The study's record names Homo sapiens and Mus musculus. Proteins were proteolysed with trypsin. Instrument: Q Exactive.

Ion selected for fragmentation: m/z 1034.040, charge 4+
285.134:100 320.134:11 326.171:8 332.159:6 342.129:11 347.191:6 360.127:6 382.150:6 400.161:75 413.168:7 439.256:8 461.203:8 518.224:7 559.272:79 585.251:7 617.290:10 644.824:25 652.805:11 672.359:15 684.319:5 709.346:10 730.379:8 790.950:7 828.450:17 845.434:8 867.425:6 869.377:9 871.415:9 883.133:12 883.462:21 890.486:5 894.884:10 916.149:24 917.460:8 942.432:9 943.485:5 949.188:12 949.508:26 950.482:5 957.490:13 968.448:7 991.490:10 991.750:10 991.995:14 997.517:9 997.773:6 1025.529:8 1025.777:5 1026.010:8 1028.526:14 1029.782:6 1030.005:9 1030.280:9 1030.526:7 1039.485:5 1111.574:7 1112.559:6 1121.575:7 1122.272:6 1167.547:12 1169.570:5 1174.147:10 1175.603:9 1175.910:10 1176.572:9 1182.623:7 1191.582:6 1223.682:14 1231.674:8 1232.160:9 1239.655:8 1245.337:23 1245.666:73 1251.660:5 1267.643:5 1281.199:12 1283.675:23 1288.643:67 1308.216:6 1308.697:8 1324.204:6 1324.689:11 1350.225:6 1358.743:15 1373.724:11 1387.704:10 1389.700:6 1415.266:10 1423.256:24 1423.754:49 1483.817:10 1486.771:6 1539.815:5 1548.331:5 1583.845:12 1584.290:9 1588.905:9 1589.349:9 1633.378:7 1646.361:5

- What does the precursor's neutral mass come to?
  Mass (neutral) 4132.131 Da, computed as (m/z − 1.00728) × 4.

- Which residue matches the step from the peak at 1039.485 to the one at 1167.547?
  The separation is 128.062, consistent with glutamine (Q) at residue mass 128.059.

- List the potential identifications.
  FHDPDSAVVAQHLTNTVFVDRALIVVPYAEGVIPDEAK (prob. 99%)

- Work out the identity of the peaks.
  m/z 285.134: b2
m/z 326.171: int. IPD
m/z 332.159: int. PYA
m/z 342.129: int. PDE
m/z 347.191: y3
m/z 382.150: b3-H2O
m/z 400.161: b3
m/z 413.168: int. PDEA
m/z 461.203: int. PYAE
m/z 518.224: int. PYAEG
m/z 559.272: y5
m/z 617.290: int. PYAEGV
m/z 644.824: y12(2+)
m/z 652.805: b12(2+)
m/z 672.359: y6
m/z 709.346: b13(2+)
m/z 828.450: y8
m/z 845.434: b23(3+)
m/z 867.425: b16(2+)
m/z 869.377: b8
m/z 883.133: b24(3+)
m/z 883.462: b24(3+) M+1
m/z 916.149: b25(3+)
m/z 949.188: b26(3+)
m/z 957.490: y9
m/z 968.448: b9
m/z 1028.526: y10
m/z 1029.782: parent-NH3(4+)
m/z 1039.485: b10
m/z 1121.575: b31(3+)
m/z 1167.547: b11
m/z 1175.603: b21(2+)
m/z 1191.582: y11
m/z 1245.337: y35(3+)
m/z 1245.666: y35(3+) M+1
m/z 1267.643: b23(2+)
m/z 1283.675: y36(3+)
m/z 1288.643: y12
m/z 1308.216: y24(2+)
m/z 1324.204: b24(2+)
m/z 1350.225: y25-NH3(2+)
m/z 1358.743: y25(2+)
m/z 1373.724: b25(2+)
m/z 1387.704: y13
m/z 1415.266: y26(2+)
m/z 1423.256: b26(2+)
m/z 1423.754: b26(2+) M+1
m/z 1483.817: y27(2+)
m/z 1486.771: y14

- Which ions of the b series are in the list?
  b2, b3, b8, b9, b10, b11, b12, b13, b16, b21, b23, b24, b25, b26 and b31.

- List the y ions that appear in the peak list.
  y3, y5, y6, y8, y9, y10, y11, y12, y13, y14, y24, y25, y26, y27, y35 and y36.